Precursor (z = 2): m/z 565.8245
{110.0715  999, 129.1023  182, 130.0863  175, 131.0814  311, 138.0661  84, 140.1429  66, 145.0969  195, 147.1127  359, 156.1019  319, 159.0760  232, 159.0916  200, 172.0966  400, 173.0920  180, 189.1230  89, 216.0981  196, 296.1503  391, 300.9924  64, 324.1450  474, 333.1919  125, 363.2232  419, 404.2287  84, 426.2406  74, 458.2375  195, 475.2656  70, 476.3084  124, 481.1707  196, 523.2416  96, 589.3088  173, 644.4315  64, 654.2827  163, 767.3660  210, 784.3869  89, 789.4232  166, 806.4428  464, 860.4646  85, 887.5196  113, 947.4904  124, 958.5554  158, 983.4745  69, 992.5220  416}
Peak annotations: 147.1127 is y1+, 644.4315 is y5+, 887.5196 is y7+, 958.5554 is y8+, 173.0920 is b2+, 129.1023 is y1-H2O+, 130.0863 is y1-NH3+, 145.0969 is a2+
Proposed peptide: TAADQK(lac)VVVK (prob. 40%)
Observed mass: 1129.634 Da

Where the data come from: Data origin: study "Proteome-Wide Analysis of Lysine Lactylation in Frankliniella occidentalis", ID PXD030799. The sample was prepared from Frankliniella sp. BIOUG14947-G11. Conditions of this sample: material: whole insect; extract: anti-lactyllysine immunoaffinity enrichment. The enzyme used for digestion was trypsin. Fragment spectra were generated by HCD and measured on Q Exactive HF.